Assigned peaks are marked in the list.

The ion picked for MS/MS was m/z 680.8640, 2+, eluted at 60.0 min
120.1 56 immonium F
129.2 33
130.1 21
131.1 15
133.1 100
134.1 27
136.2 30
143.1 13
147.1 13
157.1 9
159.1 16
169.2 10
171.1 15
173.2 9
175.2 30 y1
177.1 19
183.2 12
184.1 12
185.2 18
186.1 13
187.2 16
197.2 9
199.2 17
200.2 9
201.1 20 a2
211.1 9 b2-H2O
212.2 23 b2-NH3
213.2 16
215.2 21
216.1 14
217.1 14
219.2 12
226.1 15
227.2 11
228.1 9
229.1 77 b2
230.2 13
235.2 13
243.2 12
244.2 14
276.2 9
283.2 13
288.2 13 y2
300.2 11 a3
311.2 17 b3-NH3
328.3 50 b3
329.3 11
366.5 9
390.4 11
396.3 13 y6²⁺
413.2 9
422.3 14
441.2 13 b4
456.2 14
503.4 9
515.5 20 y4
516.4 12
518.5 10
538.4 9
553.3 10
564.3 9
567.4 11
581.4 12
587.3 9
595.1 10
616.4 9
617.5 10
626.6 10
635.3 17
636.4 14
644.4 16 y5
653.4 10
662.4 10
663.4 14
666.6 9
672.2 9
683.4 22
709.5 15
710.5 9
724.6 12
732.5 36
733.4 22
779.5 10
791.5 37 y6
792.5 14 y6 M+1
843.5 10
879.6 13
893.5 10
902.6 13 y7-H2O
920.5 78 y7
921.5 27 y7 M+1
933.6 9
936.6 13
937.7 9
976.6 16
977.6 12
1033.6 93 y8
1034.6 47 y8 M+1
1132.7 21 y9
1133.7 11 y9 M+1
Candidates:
  NNVIEFENILR - 0.99
Modifications: none
Theoretical neutral mass: 1359.7147 Da
Matched intensity: 39%
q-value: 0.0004
Source protein: Uncharacterized protein (A0A913Y614)
Protein positions: 368-378
Precursor neutral mass: 1359.713 Da

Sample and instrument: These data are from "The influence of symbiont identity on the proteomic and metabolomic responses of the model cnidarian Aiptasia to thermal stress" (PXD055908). Organism: Exaiptasia diaphana. The sample: material: host tissue fraction (symbionts removed). enzyme=trypsin. Data were collected with HCD fragmentation on Orbitrap Fusion Lumos. Fragment m/z values are accurate only to about 0.5.